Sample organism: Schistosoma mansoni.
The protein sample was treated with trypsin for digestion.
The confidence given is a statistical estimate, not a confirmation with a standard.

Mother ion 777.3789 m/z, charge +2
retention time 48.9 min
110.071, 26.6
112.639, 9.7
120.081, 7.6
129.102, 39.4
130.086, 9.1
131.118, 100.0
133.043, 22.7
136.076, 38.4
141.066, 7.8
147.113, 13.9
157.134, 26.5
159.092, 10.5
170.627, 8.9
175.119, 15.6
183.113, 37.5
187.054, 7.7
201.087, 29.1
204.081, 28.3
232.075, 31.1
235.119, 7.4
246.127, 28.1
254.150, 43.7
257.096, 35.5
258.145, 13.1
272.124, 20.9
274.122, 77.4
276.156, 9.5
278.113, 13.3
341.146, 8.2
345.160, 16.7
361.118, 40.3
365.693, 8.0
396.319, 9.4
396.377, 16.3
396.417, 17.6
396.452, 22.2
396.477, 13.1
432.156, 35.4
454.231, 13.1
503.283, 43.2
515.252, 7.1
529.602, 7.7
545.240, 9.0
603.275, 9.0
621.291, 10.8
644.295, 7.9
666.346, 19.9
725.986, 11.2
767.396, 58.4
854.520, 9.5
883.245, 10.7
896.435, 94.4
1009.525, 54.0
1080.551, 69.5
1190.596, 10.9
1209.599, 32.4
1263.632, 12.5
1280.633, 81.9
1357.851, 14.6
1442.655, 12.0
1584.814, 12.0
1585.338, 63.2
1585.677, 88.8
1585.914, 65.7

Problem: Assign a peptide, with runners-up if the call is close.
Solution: IC(cam)AEALETYNIEK (prob. 99%)

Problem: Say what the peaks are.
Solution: y1-H2O (129.102) | y1-NH3 (130.086) | imm C(cam) (133.043) | imm Y (136.076) | y1 (147.113) | a2 (246.127) | y2-H2O (258.145) | internal AEA (272.124) | b2 (274.122) | y2 (276.156) | b3 (345.160) | internal C(cam)AE (361.118) | internal C(cam)AEA (432.156) | y4 (503.283) | b5 (545.240) | y5 (666.346) | y6 (767.396) | y7 (896.435) | y8 (1009.525) | y9 (1080.551) | y10 (1209.599) | y11 (1280.633)

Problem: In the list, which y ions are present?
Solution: y1, y2, y4, y5, y6, y7, y8, y9, y10 and y11.

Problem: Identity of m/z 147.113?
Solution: m/z 147.113 is due to y1, that is, the last residue (K), charge 1+.